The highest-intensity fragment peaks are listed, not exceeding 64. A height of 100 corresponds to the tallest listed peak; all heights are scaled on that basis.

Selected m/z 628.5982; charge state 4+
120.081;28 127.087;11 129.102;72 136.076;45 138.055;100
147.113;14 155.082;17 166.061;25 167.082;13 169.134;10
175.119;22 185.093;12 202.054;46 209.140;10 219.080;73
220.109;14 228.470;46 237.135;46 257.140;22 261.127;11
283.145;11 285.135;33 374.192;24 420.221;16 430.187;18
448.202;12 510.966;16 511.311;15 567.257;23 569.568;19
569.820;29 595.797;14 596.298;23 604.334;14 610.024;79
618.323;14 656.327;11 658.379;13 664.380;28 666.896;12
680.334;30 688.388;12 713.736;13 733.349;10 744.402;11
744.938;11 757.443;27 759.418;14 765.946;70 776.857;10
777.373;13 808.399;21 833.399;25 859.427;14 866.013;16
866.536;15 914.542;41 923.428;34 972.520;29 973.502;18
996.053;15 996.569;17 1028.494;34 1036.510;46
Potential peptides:
  VHHFYPSLPTPLLRPSGRPSPR (very likely, 90%)
Chemical formula: C116H179N35O28 | Theoretical neutral mass: 2510.3659 Da | Precursor error: -0.9 ppm | Intensity explained: 34% | Backbone bonds with an ion: 8 of 21
Fragment matches: 120.08 -> imm(F); 136.08 -> imm(Y); 175.12 -> y1; 209.14 -> a2; 237.14 -> b2; 261.13 -> b6³⁺; 374.19 -> b3; 510.97 -> y14³⁺; 569.57 -> y20⁴⁺; 569.82 -> y20⁴⁺ 13C; 610.02 -> y17³⁺; 658.38 -> y12-NH3²⁺; 664.38 -> y18³⁺; 666.90 -> y12²⁺; 757.44 -> y14-NH3²⁺; 765.95 -> y14²⁺; 866.01 -> y16²⁺; 914.54 -> y17²⁺; 996.05 -> y18²⁺
Further peaks fit a co-eluting peptide: AM[+15.9949]LDQLM[+15.9949]GTSR, charge 2, m/z 627.79; its peaks: 219.08 -> b2; 420.22 -> y4; 567.26 -> y5; 808.40 -> y7; 923.43 -> y8; 1036.51 -> y9

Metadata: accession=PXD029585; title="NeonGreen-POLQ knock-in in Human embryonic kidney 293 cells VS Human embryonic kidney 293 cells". The material is from Homo sapiens. Cleavage enzyme: trypsin. The peptide ions were fragmented by HCD; the mass spectrometer was Orbitrap Exploris 480.